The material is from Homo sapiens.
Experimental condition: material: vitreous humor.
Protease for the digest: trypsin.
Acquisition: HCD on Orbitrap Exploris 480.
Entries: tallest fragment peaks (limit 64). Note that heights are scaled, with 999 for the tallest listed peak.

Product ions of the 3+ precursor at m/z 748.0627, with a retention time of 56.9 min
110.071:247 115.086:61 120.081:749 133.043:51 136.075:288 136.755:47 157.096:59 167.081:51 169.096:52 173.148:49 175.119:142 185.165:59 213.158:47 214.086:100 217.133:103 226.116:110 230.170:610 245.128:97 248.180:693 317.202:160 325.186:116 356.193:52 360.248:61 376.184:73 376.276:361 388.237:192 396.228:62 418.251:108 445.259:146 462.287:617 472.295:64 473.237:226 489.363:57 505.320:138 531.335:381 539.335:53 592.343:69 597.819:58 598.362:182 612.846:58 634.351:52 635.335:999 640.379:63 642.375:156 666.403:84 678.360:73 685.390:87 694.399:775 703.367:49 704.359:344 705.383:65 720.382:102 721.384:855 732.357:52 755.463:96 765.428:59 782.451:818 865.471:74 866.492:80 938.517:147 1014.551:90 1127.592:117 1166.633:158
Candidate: (tmt)-TSIYPFLDFM(ox)PSPQVVR, 98%
PTMs: a TMT 6/10/11-plex tag on the N-terminus and oxidation on M10 | Error: -2.0 ppm | Share of listed intensity explained: 41% | Protein match: Biotinidase (BTD, P43251) | Location: 123-139 | Protein's organism: Homo sapiens | Measured neutral mass: 2241.166 Da | Residues whose order the peaks leave open: T1-S2, P5-F6, L7-D8, F9-M10, P13-V16
Assignments:
- y1, 175.119
- y5, 598.362
- y6, 685.390
- y7, 782.451
- b2, 418.251
- b3, 531.335
- b4, 694.399
- b6, 938.517
- b8, 1166.633
- y7-NH3, 765.428
- a4, 666.403
- PQV internal, 325.186
- FLD internal, 376.184
- PFLD internal, 473.237
- immonium F, 120.081
- immonium Y, 136.075
- whole tag, 230.170